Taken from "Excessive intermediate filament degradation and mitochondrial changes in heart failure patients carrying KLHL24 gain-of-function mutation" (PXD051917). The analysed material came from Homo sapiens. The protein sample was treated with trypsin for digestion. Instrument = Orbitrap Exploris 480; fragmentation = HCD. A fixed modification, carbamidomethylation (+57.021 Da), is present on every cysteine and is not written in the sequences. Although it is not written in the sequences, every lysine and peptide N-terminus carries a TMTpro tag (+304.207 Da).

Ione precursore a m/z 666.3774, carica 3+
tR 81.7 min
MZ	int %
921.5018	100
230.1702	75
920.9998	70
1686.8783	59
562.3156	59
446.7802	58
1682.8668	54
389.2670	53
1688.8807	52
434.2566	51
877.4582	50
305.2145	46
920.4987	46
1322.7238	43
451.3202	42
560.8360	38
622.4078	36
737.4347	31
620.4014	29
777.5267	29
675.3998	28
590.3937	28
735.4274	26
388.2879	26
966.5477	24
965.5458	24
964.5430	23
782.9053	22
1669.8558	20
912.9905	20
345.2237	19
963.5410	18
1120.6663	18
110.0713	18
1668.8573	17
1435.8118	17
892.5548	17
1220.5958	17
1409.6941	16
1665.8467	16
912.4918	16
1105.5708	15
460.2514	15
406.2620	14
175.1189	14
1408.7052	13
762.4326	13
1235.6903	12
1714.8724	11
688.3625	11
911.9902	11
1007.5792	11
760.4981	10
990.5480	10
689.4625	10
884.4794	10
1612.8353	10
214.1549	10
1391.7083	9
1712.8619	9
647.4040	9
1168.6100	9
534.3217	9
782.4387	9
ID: EQISDIDDAVRK (prob. 0.99)
Modifications: only the fixed ones; Elemental formula: C73[13C]14H147N19[15N]4O29; Monoisotopic mass: 1996.1086 Da; Matched intensity: 42%; Cleavages seen: 9 of 11; Protein: Activated RNA polymerase II transcriptional coactivator p15 (SUB1, P53999); Position in protein: 115-126; Neutral mass: 1996.110 Da; Order not fixed by the main ion series: A9-R11
Interpreted peaks: {"562.3156": "b2", "446.7802": "y5 2+", "389.2670": "y4 2+", "434.2566": "b1", "877.4582": "b5", "305.2145": "whole tag", "1322.7238": "y9", "451.3202": "y1", "560.8360": "y7 2+", "777.5267": "y4", "675.3998": "b3", "590.3937": "y2-NH3", "1120.6663": "y7", "1435.8118": "y10", "892.5548": "y5", "1220.5958": "b8", "1105.5708": "b7", "406.2620": "a1", "762.4326": "b4", "1235.6903": "y8", "1007.5792": "y6", "760.4981": "y4-NH3", "990.5480": "b6", "689.4625": "y3-NH3", "647.4040": "a3", "534.3217": "a2", "782.4387": "y11 2+"}